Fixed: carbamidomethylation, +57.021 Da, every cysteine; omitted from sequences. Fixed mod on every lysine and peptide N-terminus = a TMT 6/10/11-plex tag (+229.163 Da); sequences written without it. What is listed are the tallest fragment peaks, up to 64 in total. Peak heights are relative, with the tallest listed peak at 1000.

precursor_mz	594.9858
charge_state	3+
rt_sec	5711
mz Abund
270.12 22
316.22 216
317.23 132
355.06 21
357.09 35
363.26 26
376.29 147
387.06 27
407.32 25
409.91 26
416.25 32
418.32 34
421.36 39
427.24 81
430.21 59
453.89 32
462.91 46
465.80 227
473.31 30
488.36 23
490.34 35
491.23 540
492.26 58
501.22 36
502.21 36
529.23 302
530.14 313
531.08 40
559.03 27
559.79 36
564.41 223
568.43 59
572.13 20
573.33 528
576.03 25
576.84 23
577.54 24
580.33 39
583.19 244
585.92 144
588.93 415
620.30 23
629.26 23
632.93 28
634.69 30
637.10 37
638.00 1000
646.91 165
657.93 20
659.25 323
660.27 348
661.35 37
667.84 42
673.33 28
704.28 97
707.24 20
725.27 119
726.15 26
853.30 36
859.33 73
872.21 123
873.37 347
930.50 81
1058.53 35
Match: EVQSWAQSFDK
Match confidence: 0.99
Chemical formula: C75[13C]8H125N17[15N]2O24
Calculated mass: 1781.9354 Da
Error: +0.1 ppm
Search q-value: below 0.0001
Source protein: Regulator of G-protein signaling 19 (Rgs19, Q9CX84)
Location: 83-93
Observed mass: 1781.936 Da
Ion assignments: 376.29 y1, 427.24 y5++, 465.80 b6++, 491.23 y2, 492.26 y2 isotope, 530.14 b7++, 564.41 b8-H2O++, 573.33 b8++, 588.93 parent-H2O+++, 620.30 y3-H2O, 638.00 b9-H2O++ or y3, 646.91 b9++, 673.33 b4, 725.27 y4, 726.15 y4 isotope, 853.30 y5, 859.33 b5, 930.50 b6, 1058.53 b7

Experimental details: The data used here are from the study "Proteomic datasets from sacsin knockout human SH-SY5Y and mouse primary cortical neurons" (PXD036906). The material is from Mus musculus. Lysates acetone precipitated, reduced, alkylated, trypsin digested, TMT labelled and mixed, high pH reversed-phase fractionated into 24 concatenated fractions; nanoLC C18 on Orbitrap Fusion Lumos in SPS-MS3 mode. The sample was digested using trypsin. Precursors were fragmented using CID. Low-resolution MS/MS; allow 0.5 m/z on fragment masses.